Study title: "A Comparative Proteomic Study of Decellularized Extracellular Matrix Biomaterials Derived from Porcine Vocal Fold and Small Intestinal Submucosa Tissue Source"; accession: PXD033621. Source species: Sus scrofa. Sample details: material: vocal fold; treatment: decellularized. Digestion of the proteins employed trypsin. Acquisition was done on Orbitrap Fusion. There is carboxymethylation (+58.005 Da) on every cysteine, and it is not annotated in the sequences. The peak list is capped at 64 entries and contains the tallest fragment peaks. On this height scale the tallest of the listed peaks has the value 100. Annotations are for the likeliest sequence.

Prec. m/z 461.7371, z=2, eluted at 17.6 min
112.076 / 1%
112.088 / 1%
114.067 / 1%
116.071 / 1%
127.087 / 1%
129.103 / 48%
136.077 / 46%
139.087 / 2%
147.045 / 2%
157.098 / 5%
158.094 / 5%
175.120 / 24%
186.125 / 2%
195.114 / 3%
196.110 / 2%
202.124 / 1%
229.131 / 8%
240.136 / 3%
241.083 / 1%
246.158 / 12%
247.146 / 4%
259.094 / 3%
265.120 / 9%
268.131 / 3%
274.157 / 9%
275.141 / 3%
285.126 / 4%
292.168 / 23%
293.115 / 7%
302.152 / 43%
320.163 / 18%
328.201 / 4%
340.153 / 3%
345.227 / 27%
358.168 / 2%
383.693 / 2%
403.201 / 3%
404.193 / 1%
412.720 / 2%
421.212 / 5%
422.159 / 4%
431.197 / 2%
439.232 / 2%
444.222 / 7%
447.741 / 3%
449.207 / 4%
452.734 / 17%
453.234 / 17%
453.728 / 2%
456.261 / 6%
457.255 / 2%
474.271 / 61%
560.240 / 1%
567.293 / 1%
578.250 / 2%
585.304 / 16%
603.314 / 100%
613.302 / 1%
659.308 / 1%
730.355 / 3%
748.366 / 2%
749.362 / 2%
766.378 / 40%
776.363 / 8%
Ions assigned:
| m/z | ion |
|---|---|
| 175.120 | y1 |
| 246.158 | y2 |
| 345.227 | y3 |
| 474.271 | y4 |
| 603.314 | y5 |
| 766.378 | y6 |
| 383.693 | y6 2+ |
| 157.098 | b1 |
| 320.163 | b2 |
| 449.207 | b3 |
| 578.250 | b4 |
| 158.094 | y1-NH3 |
| 229.131 | y2-NH3 |
| 328.201 | y3-NH3 |
| 456.261 | y4-H2O |
| 585.304 | y5-H2O |
| 748.366 | y6-H2O |
| 302.152 | b2-H2O |
| 431.197 | b3-H2O |
| 560.240 | b4-H2O |
| 659.308 | b5-H2O |
| 129.103 | a1 |
| 292.168 | a2 |
| 421.212 | a3 |
| 452.734 | parent-H2O 2+ |
| 241.083 | internal EE-H2O |
| 259.094 | internal EE |
| 265.120 | internal YE-CO |
| 293.115 | internal YE |
| 422.159 | internal YEE |
| 112.088 | R-NH3 immonium |
| 136.077 | Y immonium |
| 453.234 | parent-H2O 2+ M+1 |
Candidate peptides: {"[Formyl]-KYEEVAR": 0.90}
PTMs: formylation on the N-terminus; Elemental formula: C40H63N11O14; Calculated mass: 921.4556 Da; Explained intensity: 87%; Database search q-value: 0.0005; Order taken from the database: none